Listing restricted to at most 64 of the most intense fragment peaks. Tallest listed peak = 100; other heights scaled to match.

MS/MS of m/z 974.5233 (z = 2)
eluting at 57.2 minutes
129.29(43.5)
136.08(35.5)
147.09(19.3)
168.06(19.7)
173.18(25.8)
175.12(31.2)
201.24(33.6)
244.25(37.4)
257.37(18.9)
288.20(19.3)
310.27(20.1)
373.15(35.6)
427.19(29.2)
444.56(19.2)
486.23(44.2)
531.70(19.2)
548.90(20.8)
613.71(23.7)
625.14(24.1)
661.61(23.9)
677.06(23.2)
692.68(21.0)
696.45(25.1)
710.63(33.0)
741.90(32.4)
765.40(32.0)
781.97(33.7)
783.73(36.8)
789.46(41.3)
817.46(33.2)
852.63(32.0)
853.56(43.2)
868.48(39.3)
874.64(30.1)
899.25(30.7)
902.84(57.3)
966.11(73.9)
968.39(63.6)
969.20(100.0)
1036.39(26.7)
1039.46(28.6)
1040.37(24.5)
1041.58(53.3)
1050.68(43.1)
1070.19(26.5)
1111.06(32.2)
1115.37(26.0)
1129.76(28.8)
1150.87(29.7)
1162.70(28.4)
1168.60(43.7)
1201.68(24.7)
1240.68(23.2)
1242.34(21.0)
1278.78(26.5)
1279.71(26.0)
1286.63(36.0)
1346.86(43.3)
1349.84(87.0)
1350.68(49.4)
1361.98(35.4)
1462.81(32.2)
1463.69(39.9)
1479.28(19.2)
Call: DKEIIAEYEAQIKEIR
P(correct): 0.99
Elemental formula: C86H142N22O29
Calculated monoisotopic mass: 1947.0313 Da
Explained intensity: 21%
Bond coverage: 8 of 15
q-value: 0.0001
Measured neutral mass: 1947.032 Da
Explained peaks:
y1: 175.12
y2: 288.20
y10: 1278.78
y11: 1349.84
y12: 1462.81
b2: 244.25
b3: 373.15
b4: 486.23
b10: 1162.70
imm Y: 136.08
y10 isotope: 1279.71
y11 isotope: 1350.68

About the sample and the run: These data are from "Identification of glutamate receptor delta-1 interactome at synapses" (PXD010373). The sample derives from Mus musculus. Sample conditions: strain: Swiss; material: brain synaptic membrane fraction; time: postnatal day 15; extract: immunoprecipitation, on-bead tryptic digest. The peptides come from proteins digested with trypsin. Measured on Orbitrap Fusion Lumos (HCD). Low-resolution MS/MS; allow 0.5 m/z on fragment masses.